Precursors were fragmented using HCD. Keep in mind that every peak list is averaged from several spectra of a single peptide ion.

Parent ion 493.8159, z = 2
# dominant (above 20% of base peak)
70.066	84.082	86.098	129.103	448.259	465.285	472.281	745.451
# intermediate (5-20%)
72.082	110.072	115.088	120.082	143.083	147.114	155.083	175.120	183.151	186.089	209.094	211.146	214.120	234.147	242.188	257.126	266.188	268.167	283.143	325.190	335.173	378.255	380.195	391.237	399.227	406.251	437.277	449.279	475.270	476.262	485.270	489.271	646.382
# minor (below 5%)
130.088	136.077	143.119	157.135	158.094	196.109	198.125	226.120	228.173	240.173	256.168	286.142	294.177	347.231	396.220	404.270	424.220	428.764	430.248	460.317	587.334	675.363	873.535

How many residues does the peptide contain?
9 residues in total.

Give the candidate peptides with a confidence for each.
IKVADLLSK (very high)

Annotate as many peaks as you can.
147.11  y1
234.15  y2
347.23  y3
460.32  y4
646.38  y6
745.45  y7
437.28  y8^2
242.19  b2
129.10  y1-18
130.09  y1-17
428.76  y8-17^2
286.14  internal-VAD
399.23  internal-VADL
72.08  imm(V)
84.08  imm(K-17)
86.10  imm(L/I)

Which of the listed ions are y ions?
y1, y2, y3, y4, y6, y7 and y8.

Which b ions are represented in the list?
b2.